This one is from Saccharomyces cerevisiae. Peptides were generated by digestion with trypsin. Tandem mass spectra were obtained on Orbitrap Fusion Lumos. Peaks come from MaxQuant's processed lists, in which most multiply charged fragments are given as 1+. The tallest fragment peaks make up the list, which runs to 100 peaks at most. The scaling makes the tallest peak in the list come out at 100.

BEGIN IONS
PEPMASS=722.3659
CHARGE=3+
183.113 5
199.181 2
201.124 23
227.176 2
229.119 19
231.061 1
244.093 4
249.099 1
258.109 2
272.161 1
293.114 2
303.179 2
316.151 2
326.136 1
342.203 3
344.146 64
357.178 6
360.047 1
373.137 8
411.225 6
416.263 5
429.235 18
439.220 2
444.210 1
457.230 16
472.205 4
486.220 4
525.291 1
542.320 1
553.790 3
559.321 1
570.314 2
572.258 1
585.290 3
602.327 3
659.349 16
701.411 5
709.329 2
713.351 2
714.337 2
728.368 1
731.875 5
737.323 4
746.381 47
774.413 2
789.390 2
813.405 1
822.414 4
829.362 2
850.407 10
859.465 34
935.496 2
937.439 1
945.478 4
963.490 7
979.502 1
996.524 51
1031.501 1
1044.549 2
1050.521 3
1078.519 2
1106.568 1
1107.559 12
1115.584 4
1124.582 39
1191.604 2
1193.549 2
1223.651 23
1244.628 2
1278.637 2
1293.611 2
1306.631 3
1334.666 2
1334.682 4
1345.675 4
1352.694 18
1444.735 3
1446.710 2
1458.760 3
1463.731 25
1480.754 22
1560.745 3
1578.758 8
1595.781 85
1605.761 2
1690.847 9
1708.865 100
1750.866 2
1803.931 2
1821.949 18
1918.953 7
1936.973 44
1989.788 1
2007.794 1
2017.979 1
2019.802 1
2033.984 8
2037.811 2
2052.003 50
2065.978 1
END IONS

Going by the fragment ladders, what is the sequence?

With m/z 722.3659 and charge 3+, the precursor has a neutral mass of 2164.076 Da.

Series: y; read from: C-terminus; start: water plus a proton (19.018):
y2 303.179: +284.161 = possibly Q + R
y3 416.263: +113.084 = L/I
y(n) 602.327: +186.064 = possibly W, or A + D, or E + G
y(n) 659.349: +57.022 = G
y(n) 746.381: +87.032 = S
y(n) 859.465: +113.084 = L/I
y(n) 996.524: +137.059 = H
y(n) 1124.582: +128.058 = Q
y(n) 1223.651: +99.069 = V
y(n) 1352.694: +129.043 = E
y(n) 1480.754: +128.060 = Q
y(n) 1595.781: +115.027 = D
y(n) 1708.865: +113.084 = L/I
y(n) 1821.949: +113.084 = L/I
y(n) 1936.973: +115.024 = D
y(n) 2052.003: +115.030 = D
Last y -> MH+ (whole peptide): 113.08 = L/I

The b series is read from the N-terminus and starts from a proton (1.007):
b2 229.119: +228.112 = possibly D + L/I, or E + V, or M + P
b3 344.146: +115.027 = D
b4 457.230: +113.084 = L/I
b5 570.314: +113.084 = L/I
b7 813.405: +243.091 = possibly D + Q, or E + N, or G + W
b(n) 1306.631: +493.226 = unidentified residues

Result: LDDLLDQEVQHLSG[gap 186.064]L[gap 284.161], incomplete where a mass is shown. L stands for leucine or isoleucine, which have the same mass.

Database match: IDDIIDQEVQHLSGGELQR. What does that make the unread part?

GE accounts for the 186.064 gap (calc. 186.064).
QR accounts for the 284.161 gap (calc. 284.160).
Whole peptide: calculated 2164.076 Da, measured 2164.076.

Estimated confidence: 0.99
Fragment matches:
- y2, 303.18
- y3, 416.26
- y5, 602.33
- y6, 659.35
- y7, 746.38
- y8, 859.47
- y9, 996.52
- y10, 1124.58
- y11, 1223.65
- y12, 1352.69
- y13, 1480.75
- y14, 1595.78
- y15, 1708.87
- y16, 1821.95
- y17, 1936.97
- y18, 2052.00
- b2, 229.12
- b3, 344.15
- b4, 457.23
- b5, 570.31
- b7, 813.41
- b11, 1306.63
- y7-18, 728.37
- y9-17, 979.50
- y10-18, 1106.57
- y10-17, 1107.56
- y10-18(2+), 553.79
- y12-18, 1334.68
- y13-17, 1463.73
- y13-18(2+), 731.88
- y14-17, 1578.76
- y14-18(2+), 789.39
- y15-18, 1690.85
- y16-18, 1803.93
- y17-18, 1918.95
- y18-18, 2033.98
- b3-18, 326.14
- b4-18, 439.22
- a2, 201.12
- a3, 316.15
- a4, 429.24
- a5, 542.32
- a11, 1278.64
- int II-28, 199.18
- int II, 227.18
- int DD, 231.06
- int DQ, 244.09
- int QE, 258.11
- int DII, 342.20
- int IDQ, 357.18
- int DQE, 373.14
- int DQEV, 472.21
- int IDQE, 486.22